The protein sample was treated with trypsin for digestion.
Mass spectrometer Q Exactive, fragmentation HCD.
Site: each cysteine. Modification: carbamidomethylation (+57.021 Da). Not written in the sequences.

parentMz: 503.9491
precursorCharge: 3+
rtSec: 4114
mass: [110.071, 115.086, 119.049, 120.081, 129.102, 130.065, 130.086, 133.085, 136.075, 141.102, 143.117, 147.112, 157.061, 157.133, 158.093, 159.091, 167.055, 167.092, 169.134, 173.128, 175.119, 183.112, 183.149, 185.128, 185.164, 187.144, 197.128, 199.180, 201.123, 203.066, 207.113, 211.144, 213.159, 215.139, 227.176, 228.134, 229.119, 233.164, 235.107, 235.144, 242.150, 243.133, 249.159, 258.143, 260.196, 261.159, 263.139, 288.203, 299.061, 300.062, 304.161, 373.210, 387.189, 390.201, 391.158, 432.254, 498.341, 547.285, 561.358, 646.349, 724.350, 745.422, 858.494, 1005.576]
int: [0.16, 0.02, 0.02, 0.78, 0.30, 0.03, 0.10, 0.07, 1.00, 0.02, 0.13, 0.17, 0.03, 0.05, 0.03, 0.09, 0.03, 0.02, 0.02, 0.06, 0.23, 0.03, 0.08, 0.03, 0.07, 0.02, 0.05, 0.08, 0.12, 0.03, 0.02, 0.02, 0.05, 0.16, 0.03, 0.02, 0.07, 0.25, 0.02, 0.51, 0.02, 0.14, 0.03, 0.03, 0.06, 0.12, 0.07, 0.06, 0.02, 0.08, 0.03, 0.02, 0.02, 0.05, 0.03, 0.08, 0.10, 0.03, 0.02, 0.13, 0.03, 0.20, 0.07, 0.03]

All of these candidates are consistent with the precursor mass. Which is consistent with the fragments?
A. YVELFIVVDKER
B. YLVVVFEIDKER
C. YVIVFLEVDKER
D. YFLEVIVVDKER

Selected: A, YVELFIVVDKER. The counts of b and y ions that match are 10 for A, 4 for B, 6 for C and 8 for D.

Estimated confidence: 99%
Fragment matches: 175.119 is y1 | 304.161 is y2 | 432.254 is y3 | 547.285 is y4 | 646.349 is y5 | 745.422 is y6 | 373.210 is y6²⁺ | 858.494 is y7 | 1005.576 is y8 | 263.139 is b2 | 158.093 is y1-NH3 | 235.144 is a2 | 185.164 is internal-IV-CO | 201.123 is internal-VE-CO | 213.159 is internal-IV | 215.139 is internal-EL-CO | 229.119 is internal-VE | 233.164 is internal-LF-CO | 243.133 is internal-EL | 258.143 is internal-KE | 261.159 is internal-LF | 390.201 is internal-ELF | 120.081 is immonium F | 136.075 is immonium Y